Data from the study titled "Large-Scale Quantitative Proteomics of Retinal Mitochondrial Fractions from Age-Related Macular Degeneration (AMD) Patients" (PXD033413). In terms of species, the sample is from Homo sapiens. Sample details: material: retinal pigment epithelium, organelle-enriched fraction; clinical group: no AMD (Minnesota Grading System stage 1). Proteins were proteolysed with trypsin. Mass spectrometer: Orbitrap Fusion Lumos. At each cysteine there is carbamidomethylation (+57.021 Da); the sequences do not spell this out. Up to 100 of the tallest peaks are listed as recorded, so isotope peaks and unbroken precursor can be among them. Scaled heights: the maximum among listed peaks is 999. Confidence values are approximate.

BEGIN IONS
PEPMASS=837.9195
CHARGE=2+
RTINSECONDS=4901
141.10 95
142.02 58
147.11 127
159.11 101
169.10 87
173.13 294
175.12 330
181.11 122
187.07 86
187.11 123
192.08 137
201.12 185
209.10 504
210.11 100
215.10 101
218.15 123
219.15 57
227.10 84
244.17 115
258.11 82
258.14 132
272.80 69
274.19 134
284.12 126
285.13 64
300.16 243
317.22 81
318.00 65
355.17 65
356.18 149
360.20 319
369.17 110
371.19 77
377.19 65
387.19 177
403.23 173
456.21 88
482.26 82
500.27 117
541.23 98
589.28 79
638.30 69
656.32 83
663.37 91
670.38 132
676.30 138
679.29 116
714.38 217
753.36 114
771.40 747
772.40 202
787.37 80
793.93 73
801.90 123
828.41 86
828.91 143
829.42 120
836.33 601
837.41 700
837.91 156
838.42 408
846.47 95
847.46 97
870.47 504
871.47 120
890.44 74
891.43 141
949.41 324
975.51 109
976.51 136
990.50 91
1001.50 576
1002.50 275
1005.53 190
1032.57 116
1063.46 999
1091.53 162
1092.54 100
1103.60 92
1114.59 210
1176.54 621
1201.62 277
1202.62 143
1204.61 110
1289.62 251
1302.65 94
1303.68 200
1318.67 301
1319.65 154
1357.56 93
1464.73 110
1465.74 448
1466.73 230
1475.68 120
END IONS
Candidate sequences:
  VDTGTSLMVGPVDEVR - very high
Theoretical neutral mass: 1673.8294 Da | Matched intensity: 27% | Protein match: Cathepsin D (CTSD, P07339) | Location: 294-309 | Neutral mass: 1673.824 Da | Order not fixed by the main ion series: V1-D2, T3-T5, P11-D13
Peak labels: 771.40 [y7], 1001.50 [y9], 870.47 [y8], 175.12 [y1], 1201.62 [y11], 1002.50 [y9 iso1], 714.38 [y6], 1114.59 [y10], 772.40 [y7 iso1], 403.23 [y3], 1202.62 [y11 iso1], 828.91 [precursor-H2O²⁺], 274.19 [y2], 187.11 [a2], 871.47 [y8 iso1], 829.42 [precursor-H2O²⁺ iso1], 369.17 [internal GPVD], 215.10 [b2], 456.21 [b5-H2O], 656.32 [b7-H2O], 787.37 [b8-H2O]